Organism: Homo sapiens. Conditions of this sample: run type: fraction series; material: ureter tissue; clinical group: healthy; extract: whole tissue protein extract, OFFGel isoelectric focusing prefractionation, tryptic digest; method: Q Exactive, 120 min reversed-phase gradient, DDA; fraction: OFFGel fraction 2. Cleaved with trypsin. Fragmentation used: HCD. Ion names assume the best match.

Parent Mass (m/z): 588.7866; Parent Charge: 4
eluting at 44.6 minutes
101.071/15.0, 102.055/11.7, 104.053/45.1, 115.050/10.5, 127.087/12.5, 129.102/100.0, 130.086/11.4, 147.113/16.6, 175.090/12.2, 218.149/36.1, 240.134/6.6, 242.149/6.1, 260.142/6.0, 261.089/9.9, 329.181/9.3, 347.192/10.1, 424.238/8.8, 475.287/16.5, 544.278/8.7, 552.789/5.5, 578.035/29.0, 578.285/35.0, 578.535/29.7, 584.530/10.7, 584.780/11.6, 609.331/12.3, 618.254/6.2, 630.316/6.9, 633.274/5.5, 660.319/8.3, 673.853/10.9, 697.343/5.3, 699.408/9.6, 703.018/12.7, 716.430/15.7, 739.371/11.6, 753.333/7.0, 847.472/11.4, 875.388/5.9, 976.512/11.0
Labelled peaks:
m/z 101.071: imm. Q
m/z 102.055: imm. E
m/z 104.053: imm. M
m/z 115.050: b1
m/z 129.102: y1-H2O
m/z 130.086: y1-NH3
m/z 147.113: y1
m/z 218.149: y2
m/z 242.149: internal LQ
m/z 260.142: internal MK
m/z 261.089: internal ME
m/z 329.181: y3-H2O
m/z 347.192: y3
m/z 424.238: y7^2
m/z 475.287: y4
m/z 544.278: y9-NH3^2
m/z 552.789: y9^2
m/z 584.530: p-NH3^4
m/z 584.780: p-NH3^4 iso1
m/z 609.331: y10^2
m/z 618.254: b5
m/z 660.319: y16^3
m/z 673.853: y11^2
m/z 699.408: y6-NH3
m/z 703.018: y17^3
m/z 716.430: y6
m/z 739.371: y12^2
m/z 753.333: b12^2
m/z 847.472: y7
m/z 875.388: b7
m/z 976.512: y8
Best match: (carb)-AMKDEEKMELQEMQLKEAK (confidence 50%); else (carb)-AMKDEEKMEIQEMQLKEAK (confidence 50%)
I/L variants: identical fragment masses.